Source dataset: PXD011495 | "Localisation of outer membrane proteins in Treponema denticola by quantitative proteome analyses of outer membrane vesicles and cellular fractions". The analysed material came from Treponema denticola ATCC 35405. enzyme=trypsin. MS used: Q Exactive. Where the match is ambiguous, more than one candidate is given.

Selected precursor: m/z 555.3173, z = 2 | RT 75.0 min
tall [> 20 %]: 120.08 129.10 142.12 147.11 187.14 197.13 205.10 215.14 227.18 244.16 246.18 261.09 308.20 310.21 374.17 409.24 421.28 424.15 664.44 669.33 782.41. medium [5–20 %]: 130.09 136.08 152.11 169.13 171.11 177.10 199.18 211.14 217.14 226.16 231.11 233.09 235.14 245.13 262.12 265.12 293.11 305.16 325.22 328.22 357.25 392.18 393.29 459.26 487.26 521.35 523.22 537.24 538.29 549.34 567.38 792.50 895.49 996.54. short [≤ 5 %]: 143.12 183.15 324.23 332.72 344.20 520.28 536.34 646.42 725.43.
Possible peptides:
#1 ITLLMEYVK - 0.99
Modifications: none; Calculated monoisotopic mass: 1108.6202 Da; Intensity explained: 49%; Bond coverage: 8 of 8; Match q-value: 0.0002; Protein: Outer membrane protein, putative (TDE_2602, Q73JH3); Position in protein: 97-105; Precursor neutral mass: 1108.620 Da; Order not fixed by the main ion series: none
Peak annotations:
a2 187.14
b2 215.14
b2-H2O 197.13
internal MEY 424.15
y3 409.24
y1 147.11
y6 782.41
internal LME 374.17
b3-H2O 310.21
y5 669.33
y2 246.18
y1-H2O 129.10
y4 538.29
y7 895.49
y1-NH3 130.09
b3 328.22
imm Y 136.08
y8 996.54
internal LLME 487.26
internal LMEY 537.24
internal EYV 392.18
internal TLLM 459.26
internal MEYV 523.22
y4-H2O 520.28
Another precursor seems to contribute: LGFGAPPLLPK, 2+, precursor 555.34. Ions: b2 171.11, y2 244.16, y3 357.25, y5 567.38, y6 664.44, y8 792.50